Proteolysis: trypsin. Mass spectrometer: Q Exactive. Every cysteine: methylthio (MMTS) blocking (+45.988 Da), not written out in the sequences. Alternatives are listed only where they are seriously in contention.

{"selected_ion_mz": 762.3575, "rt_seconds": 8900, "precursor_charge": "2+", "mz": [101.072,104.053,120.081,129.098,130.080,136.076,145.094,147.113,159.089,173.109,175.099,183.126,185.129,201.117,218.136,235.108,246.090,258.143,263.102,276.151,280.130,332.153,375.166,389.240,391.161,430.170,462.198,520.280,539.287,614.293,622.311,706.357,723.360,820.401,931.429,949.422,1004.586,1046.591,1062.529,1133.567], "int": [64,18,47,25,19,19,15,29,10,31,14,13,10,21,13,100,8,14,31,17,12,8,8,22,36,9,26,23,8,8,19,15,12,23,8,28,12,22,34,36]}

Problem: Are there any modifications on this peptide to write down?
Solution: No.

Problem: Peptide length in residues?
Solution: 12 amino acid residues.

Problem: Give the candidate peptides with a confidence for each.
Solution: DFQALENWMLEK
Match confidence: 90%
Also possible: -

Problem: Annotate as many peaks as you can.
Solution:
235.108	a2
101.072	imm Q
120.081	imm F
1133.567	y9
391.161	b3
1062.529	y8
263.102	b2
147.113	y1
462.198	b4
520.280	y4
820.401	y6
389.240	y3
622.311	y10-18(2+)
104.053	imm M
706.357	y5
258.143	y2-18
159.089	imm W
185.129	int(AL)
430.170	int(ENW)
931.429	y7-18